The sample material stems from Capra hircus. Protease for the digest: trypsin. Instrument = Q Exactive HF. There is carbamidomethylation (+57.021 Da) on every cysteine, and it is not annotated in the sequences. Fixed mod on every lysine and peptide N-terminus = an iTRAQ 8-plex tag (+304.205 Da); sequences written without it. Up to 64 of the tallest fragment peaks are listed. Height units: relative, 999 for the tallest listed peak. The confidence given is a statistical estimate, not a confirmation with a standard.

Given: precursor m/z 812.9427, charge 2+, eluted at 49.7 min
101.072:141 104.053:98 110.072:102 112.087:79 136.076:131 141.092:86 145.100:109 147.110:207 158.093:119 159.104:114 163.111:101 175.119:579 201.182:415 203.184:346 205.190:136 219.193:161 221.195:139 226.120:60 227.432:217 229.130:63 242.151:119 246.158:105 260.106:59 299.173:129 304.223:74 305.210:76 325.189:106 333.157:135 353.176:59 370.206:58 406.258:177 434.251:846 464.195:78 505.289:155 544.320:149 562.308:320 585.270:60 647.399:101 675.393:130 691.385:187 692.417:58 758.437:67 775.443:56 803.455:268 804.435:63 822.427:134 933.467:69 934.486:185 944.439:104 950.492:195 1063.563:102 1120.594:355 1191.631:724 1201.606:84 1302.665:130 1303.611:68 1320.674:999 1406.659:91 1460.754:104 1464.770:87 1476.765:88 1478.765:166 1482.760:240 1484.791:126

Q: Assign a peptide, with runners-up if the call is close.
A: EAGLQMFGQLAR
ID confidence: 0.99

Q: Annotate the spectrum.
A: 175.119 -> y1, 246.158 -> y2, 544.320 -> y5, 691.385 -> y6, 822.427 -> y7, 950.492 -> y8, 1063.563 -> y9, 1120.594 -> y10, 1191.631 -> y11, 434.251 -> b1, 505.289 -> b2, 562.308 -> b3, 675.393 -> b4, 803.455 -> b5, 934.486 -> b6, 158.093 -> y1-NH3, 229.130 -> y2-NH3, 933.467 -> y8-NH3, 406.258 -> a1, 647.399 -> a4, 804.435 -> precursor-NH3^2, 242.151 -> int. LQ, 260.106 -> int. QM, 299.173 -> int. GLQ, 333.157 -> int. FGQ, 370.206 -> int. AGLQ, 464.195 -> int. QMFG, 101.072 -> imm(Q), 104.053 -> imm(M), 112.087 -> imm(R-NH3), 305.210 -> whole tag